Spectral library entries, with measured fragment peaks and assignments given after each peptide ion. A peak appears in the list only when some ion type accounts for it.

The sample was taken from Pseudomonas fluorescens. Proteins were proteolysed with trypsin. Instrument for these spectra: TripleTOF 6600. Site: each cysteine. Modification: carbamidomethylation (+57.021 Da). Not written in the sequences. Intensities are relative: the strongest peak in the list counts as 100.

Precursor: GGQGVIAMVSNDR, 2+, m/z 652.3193
'86.097': 5 imm L/I
'101.071': 2 imm Q
'285.158': 2 int(QGV)
'382.173': 4 b5-NH3
'399.200': 5 b5
'491.222': 14 y4
'495.256': 3 b6-NH3
'512.287': 6 b6
'583.326': 2 b7
'590.286': 13 y5
'721.327': 20 y6
'785.435': 3 a9
'792.367': 67 y7
'813.427': 3 b9
'905.451': 100 y8
'1004.532': 19 y9
'1061.543': 17 y10
Estimated confidence: 90%

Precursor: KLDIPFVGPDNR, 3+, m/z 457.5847
'120.081': 5 imm F
'279.635': 8 y5(2+)
'289.162': 4 y2
'470.296': 7 b4
'501.240': 28 y4
'558.261': 94 y5
'567.348': 12 b5
'657.328': 20 y6
'714.420': 100 b6
'813.489': 16 b7
'870.504': 7 b8
Estimated confidence: 99%